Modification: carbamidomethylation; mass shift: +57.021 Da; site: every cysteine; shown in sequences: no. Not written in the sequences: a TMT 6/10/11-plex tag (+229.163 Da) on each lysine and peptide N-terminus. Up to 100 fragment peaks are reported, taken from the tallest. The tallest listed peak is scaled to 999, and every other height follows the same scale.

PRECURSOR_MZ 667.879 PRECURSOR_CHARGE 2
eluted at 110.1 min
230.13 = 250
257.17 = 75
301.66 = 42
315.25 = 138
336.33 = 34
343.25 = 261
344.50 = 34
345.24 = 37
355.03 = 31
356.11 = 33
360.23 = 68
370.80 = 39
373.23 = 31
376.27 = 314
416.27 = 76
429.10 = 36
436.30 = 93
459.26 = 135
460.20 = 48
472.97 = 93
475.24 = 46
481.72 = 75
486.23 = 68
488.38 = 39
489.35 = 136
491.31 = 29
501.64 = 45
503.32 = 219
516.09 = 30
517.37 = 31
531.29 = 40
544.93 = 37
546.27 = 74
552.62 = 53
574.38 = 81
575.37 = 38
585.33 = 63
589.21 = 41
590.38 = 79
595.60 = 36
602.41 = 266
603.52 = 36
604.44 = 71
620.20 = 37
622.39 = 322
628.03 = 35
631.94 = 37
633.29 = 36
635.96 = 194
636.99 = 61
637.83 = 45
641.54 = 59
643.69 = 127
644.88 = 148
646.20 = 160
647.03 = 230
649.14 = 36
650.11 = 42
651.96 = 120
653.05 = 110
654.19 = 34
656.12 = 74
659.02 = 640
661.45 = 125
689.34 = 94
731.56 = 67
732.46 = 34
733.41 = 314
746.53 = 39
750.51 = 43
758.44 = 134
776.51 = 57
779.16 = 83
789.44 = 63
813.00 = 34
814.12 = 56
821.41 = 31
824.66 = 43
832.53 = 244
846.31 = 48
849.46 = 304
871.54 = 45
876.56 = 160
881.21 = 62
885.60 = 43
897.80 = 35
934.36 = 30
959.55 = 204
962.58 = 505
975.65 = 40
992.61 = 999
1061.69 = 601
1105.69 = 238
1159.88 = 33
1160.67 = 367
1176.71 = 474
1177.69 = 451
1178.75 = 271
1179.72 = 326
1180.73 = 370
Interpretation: LCVSCLVVR (confidence 0.99)
Formula: C54[13C]4H104N15[15N]O15S2; Monoisotopic mass: 1333.7413 Da; Bonds covered: 8 of 8; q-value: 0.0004; Organism: Homo sapiens; Residues the ladder does not order: none
Assignments:
257.17 y2-17
315.25 a1
343.25 b1
373.23 y3
475.24 a2
503.32 b2
574.38 a3
602.41 b3
603.52 b3 isotope
659.02 parent-18(2+)
661.45 a4
689.34 b4
733.41 y6
821.41 a5
832.53 y7
849.46 b5
962.58 b6
992.61 y8
1061.69 b7
1160.67 b8

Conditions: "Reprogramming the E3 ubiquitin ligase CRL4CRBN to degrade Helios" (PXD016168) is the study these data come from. The sample analysed here came from Homo sapiens. The sample: run type: fraction series; strain: Jurkat; material: cells; health: T-cell acute lymphoblastic leukemia cell line; time: 4 hours; tmt channels: vehicle (DMSO) x3, ALV1 1 µM, ALV2 1 µM; fraction: 11. Proteins were digested with trypsin. The fragmentation method was CID, and the measurements were made on Orbitrap Fusion Lumos. Fragment masses are of low resolution, good to about 0.5 m/z.